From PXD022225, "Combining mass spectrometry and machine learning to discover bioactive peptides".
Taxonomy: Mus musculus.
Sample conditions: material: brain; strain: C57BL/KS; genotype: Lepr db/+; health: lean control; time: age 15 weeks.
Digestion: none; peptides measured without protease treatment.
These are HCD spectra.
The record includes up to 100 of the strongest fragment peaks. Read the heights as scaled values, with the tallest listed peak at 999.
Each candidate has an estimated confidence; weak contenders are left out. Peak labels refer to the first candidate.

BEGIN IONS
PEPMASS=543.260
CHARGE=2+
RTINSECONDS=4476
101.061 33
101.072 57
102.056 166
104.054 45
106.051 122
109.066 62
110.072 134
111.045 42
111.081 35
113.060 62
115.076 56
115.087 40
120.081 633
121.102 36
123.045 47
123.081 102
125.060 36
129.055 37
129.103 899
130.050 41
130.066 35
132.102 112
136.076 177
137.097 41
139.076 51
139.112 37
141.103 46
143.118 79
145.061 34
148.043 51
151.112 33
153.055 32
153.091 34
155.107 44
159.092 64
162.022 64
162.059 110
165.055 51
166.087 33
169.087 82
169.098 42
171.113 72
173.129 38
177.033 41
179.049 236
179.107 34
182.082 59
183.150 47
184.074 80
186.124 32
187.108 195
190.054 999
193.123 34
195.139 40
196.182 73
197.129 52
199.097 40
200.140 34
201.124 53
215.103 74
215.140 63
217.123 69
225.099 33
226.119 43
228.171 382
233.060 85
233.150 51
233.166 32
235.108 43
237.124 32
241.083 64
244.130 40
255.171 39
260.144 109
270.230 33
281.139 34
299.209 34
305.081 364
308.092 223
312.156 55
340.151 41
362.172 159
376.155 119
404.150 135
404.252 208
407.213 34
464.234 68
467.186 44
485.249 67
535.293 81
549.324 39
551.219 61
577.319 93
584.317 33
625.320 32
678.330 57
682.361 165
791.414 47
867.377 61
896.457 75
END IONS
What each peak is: b1 at 190.054, immonium F at 120.081, b2 at 305.081, y4 at 404.252, y6 at 682.361, int(DVF) at 362.172, b3 at 404.150, y1 at 106.051, a3 at 376.155, a1 at 162.059, y5 at 535.293, y8 at 896.457, int(FMKG) at 464.234, b2-64 at 241.083, b4 at 551.219, b7 at 867.377, y2-18 at 201.124, immonium M at 104.054, b3-64 at 340.151, int(FMK) at 407.213, int(KGL) at 299.209
Sequence: (+42.01)-M(+15.99)DVFMKGLS (confidence 99%)
Monoisotopic mass: 1084.4933 Da; Intensity explained: 38%; Backbone bonds with an ion: 7 of 8; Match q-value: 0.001; Neutral mass: 1084.505 Da